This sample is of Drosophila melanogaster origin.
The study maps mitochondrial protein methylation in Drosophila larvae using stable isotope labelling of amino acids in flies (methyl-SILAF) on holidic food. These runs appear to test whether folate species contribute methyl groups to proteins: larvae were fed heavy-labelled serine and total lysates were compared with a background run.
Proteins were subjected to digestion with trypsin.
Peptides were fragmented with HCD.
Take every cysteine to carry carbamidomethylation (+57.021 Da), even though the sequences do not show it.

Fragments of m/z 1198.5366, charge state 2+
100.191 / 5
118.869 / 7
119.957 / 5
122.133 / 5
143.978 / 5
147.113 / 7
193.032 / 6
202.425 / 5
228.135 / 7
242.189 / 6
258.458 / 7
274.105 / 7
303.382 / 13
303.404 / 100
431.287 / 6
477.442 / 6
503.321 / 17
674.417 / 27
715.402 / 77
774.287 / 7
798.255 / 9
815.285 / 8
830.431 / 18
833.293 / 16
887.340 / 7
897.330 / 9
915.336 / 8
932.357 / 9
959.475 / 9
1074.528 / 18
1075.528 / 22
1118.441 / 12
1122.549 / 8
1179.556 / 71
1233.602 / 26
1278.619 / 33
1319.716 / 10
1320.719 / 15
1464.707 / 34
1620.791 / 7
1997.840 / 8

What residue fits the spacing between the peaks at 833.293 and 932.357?
Here the gap is 99.064, a match for valine (V) with its residue mass of 99.068.

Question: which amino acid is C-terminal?
Lysine, K.

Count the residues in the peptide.
It contains 23 residues.

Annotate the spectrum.
- 715.402: y_7
- 1179.556: y_11
- 1464.707: y_13
- 1278.619: y_12
- 830.431: y_8
- 503.321: y_5
- 833.293: b_9
- 1118.441: b_11
- 932.357: b_10
- 959.475: y_9
- 915.336: b_10-NH3
- 815.285: b_9-H2O
- 1122.549: y_10
- 274.105: b_3
- 1620.791: y_15
- 147.113: y_1
- 242.189: y_2-H2O

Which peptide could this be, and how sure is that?
SADDSGENGVWVGYEDPDTAAIK
Conf.: secure, 99%
Also possible: none

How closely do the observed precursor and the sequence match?
Expected m/z 1198.5299; deviation +5.6 ppm.